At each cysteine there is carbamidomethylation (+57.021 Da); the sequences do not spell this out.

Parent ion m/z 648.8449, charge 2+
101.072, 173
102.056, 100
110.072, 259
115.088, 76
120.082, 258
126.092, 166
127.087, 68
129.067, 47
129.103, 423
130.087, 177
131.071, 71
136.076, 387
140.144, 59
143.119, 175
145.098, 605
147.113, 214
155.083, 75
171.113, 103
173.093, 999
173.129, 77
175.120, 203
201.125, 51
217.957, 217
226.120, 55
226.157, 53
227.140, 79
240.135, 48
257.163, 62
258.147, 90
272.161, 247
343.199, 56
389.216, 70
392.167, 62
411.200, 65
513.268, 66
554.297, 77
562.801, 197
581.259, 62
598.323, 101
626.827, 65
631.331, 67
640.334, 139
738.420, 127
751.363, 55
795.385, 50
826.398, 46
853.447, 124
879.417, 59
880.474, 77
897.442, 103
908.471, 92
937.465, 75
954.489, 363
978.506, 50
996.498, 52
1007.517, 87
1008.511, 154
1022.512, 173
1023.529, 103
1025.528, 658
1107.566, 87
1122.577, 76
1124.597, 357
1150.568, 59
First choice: TAVATDTILNQK plus a sodium ion in place of a proton (+21.982 Da), site not determined
Match confidence: 90%
Measured neutral mass: 1295.675 Da
Identified fragments:
ion	m/z
immonium Q	101.072
y1-H2O	129.103
y1-NH3	130.087
internal AV-CO	143.119
a2	145.098
y1	147.113
b2-H2O	155.083
internal AV	171.113
b2	173.093
y2-H2O	257.163
y2-NH3	258.147
b3	272.161
b4	343.199
y3	389.216
y9++	513.268
y10++	562.801
b6	581.259
y11++	598.323
parent-NH3++	640.334
b8	795.385
y7	853.447
a9	880.474
b9	908.471
y8-NH3	937.465
y8	954.489
y9-H2O	1007.517
y9-NH3	1008.511
b10	1022.512
b10 isotope	1023.529
y9	1025.528
y10-NH3	1107.566
a11	1122.577
y10	1124.597
b11	1150.568

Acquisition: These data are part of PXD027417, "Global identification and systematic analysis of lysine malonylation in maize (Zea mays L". organism=Zea mays. Experimental condition: strain: Qingnong-11; material: young leaves; time: four-leaf stage; setting: greenhouse, 25 °C; extract: anti-malonyllysine antibody enrichment of tryptic peptides. Digested with trypsin. Acquisition details: instrument Q Exactive Plus, fragmentation HCD.